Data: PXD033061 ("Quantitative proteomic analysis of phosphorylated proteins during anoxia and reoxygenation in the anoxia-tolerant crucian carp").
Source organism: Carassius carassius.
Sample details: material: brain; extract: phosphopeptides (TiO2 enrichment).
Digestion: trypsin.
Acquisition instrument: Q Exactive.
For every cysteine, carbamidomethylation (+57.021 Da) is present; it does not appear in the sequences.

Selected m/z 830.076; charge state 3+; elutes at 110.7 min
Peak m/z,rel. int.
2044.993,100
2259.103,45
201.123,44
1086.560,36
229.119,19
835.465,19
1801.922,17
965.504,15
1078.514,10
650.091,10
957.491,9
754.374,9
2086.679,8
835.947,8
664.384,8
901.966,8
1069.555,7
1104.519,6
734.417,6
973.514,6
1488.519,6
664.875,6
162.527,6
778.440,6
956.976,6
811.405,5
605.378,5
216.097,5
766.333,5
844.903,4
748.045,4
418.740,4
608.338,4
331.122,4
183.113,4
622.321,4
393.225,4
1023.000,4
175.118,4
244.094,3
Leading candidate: DLSQDQMDEVLKNHTEIVFAR (99%)
Modified residues: none
Formula: C106H170N30O37S
Theoretical neutral mass: 2487.2064 Da
Matched intensity: 68%
Cleavages seen: 13 of 20
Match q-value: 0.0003
Order not fixed by the main ion series: D1-L2, S3-Q4, E9-V10, L11-K12, N13-H14, I17-V18, F19-A20
Matched peaks: 175.118 = y1, 393.225 = y3, 605.378 = y5, 734.417 = y6, 835.465 = y7, 1086.560 = y9, 664.384 = y11(2+), 778.440 = y13(2+), 835.947 = y14(2+), 1801.922 = y15, 965.504 = y16(2+), 2044.993 = y17, 1023.000 = y17(2+), 229.119 = b2, 1069.555 = y9-NH3, 956.976 = y16-NH3(2+), 1078.514 = y18-NH3(2+), 201.123 = a2, 216.097 = int. SQ, 244.094 = int. QD, 331.122 = int. SQD